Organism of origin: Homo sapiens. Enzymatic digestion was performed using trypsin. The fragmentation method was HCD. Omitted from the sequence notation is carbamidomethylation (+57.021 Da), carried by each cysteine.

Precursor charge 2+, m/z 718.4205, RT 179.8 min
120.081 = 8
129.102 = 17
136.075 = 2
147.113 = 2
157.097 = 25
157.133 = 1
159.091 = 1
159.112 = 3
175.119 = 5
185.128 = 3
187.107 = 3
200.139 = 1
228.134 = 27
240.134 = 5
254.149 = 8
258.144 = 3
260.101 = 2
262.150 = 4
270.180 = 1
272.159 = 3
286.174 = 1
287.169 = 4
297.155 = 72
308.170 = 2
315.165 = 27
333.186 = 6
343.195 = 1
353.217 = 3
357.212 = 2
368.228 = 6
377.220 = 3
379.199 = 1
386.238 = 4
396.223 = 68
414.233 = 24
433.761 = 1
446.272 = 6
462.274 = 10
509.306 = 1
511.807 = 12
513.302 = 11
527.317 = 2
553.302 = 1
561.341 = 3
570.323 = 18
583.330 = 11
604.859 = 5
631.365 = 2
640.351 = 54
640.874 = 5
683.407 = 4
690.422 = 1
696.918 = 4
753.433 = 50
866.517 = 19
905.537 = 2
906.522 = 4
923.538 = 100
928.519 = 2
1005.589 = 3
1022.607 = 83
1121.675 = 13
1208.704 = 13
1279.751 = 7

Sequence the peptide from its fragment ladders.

Precursor m/z 718.4205, charge 2+, neutral mass 1434.826 Da.

Beginning at water plus a proton (19.018), read the y ions from the C-terminus:
y1 175.119: +156.101 = R
y2 262.150: +87.031 = S
y3 333.186: +71.036 = A
y4 446.272: +113.086 = L/I
y5 583.330: +137.058 = H
y6 640.351: +57.021 = G
y7 753.433: +113.082 = L/I
y8 866.517: +113.084 = L/I
y9 923.538: +57.021 = G
y10 1022.607: +99.069 = V
y11 1121.675: +99.068 = V
y12 1208.704: +87.029 = S
y13 1279.751: +71.047 = A
Whole peptide (MH+) minus the last y ion: 156.08 = possibly R, or G + V

Take a proton (1.007) as the start and read the b series from the N-terminus:
b ion 157.097: +156.090 = possibly R, or G + V
b ion 228.134: +71.037 = A
b ion 315.165: +87.031 = S
b ion 414.233: +99.068 = V
b ion 513.302: +99.069 = V
b ion 570.323: +57.021 = G
b ion 683.407: +113.084 = L/I

What the steps support is <gap 156.090>ASVVGLLGHLASR; they leave the rest open. Mass does not tell L from I, so L stands for either.

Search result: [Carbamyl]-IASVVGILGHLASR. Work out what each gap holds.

[Carbamyl]-I weighs 156.090, for the gap of 156.090.
The peptide's calculated mass is 1434.831 Da.

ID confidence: very high
Matched peaks: 923.538 is y9 | 1022.607 is y10 | 297.155 is b3-H2O | 396.223 is b4-H2O | 640.351 is y6 | 753.433 is y7 | 228.134 is b2 | 315.165 is b3 | 157.097 is b1 | 414.233 is b4 | 866.517 is y8 | 570.323 is b6 | 129.102 is a1 | 1208.704 is y12 | 1121.675 is y11 | 511.807 is y10 2+ | 583.330 is y5 | 513.302 is b5 | 462.274 is y9 2+ | 254.149 is internal LAS-H2O | 1279.751 is y13 | 333.186 is y3 | 446.272 is y4 | 240.134 is internal ASV-H2O | 175.119 is y1 | 604.859 is y12 2+ | 386.238 is a4 | 287.169 is a3 | 262.150 is y2 | 683.407 is b7 | 377.220 is y7 2+ | 561.341 is y11 2+ | 187.107 is internal SV | 272.159 is internal LAS | 185.128 is internal LA | 258.144 is internal ASV | 159.112 is internal SV-CO | 1005.589 is y10-NH3 | 308.170 is internal LGH | 631.365 is b13 2+ | 905.537 is y9-H2O | 357.212 is internal ASVV | 343.195 is internal SVVG | 433.761 is y8 2+ | 270.180 is internal VGI | 157.133 is internal LA-CO | 200.139 is a2 | 286.174 is internal SVV